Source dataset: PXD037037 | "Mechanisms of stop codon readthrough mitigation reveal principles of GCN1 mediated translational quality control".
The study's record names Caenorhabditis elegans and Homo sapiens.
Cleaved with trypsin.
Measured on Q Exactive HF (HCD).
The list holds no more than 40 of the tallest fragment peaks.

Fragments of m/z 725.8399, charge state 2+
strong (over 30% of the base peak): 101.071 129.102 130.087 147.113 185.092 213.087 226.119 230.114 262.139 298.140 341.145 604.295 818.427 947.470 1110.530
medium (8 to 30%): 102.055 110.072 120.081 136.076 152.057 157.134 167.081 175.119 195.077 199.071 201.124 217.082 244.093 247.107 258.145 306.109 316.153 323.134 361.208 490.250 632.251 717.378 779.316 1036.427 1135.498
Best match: DPQYETLNEVDK (confidence 99%)
Calculated mass: 1449.6624 Da; Share of listed intensity explained: 67%; Cleavages seen: 10 of 11; Observed mass: 1449.665 Da
Matched peaks:
y1: 147.113
y2: 262.139
y3: 361.208
y4: 490.250
y5: 604.295
y6: 717.378
y7: 818.427
y8: 947.470
y9: 1110.530
b2: 213.087
b3: 341.145
y1-H2O: 129.102
y1-NH3: 130.087
b2-H2O: 195.077
b3-H2O: 323.134
a2: 185.092
internal PQ: 226.119
internal NE: 244.093
imm Q: 101.071
imm E: 102.055
imm Y: 136.076